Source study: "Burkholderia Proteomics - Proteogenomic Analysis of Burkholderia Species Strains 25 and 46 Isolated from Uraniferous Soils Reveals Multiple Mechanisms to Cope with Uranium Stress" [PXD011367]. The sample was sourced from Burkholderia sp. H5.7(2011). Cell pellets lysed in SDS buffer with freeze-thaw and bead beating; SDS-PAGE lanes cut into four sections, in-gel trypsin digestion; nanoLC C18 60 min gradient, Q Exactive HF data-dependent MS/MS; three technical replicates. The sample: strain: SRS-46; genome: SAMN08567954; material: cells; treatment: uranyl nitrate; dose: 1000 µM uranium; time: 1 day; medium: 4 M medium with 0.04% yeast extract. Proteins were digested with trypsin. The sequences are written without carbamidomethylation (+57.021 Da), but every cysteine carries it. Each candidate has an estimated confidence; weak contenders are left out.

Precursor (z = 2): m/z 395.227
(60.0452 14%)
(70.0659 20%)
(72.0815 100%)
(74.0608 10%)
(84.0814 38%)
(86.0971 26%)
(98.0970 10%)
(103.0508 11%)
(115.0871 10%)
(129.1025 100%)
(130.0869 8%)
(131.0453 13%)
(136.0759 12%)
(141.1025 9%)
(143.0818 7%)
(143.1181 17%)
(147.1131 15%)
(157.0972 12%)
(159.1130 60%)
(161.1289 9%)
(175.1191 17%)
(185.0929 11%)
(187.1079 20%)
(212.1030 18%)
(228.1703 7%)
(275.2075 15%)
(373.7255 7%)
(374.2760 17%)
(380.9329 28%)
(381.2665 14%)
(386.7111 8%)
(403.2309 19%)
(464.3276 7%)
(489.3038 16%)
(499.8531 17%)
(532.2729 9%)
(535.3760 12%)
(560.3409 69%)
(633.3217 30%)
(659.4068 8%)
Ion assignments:
72.0815  immonium V
129.1025  y1-H2O
560.3409  y5
84.0814  immonium K-NH3
212.1030  b2-H2O
374.2760  y3
489.3038  y4
147.1131  y1
275.2075  y2
60.0452  immonium S
131.0453  b1
103.0508  a1
130.0869  y1-NH3
386.7111  p-NH3^2
659.4068  y6
Top candidate: [Carbamyl]-SVADVKK
Estimated confidence: 90%
Mods: carbamylation on the N-terminus | Molecular formula: C33H60N10O12 | Theoretical neutral mass: 788.4392 Da | Share of listed intensity explained: 53% | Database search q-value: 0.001 | Measured neutral mass: 788.439 Da | Stretches of unproven order: none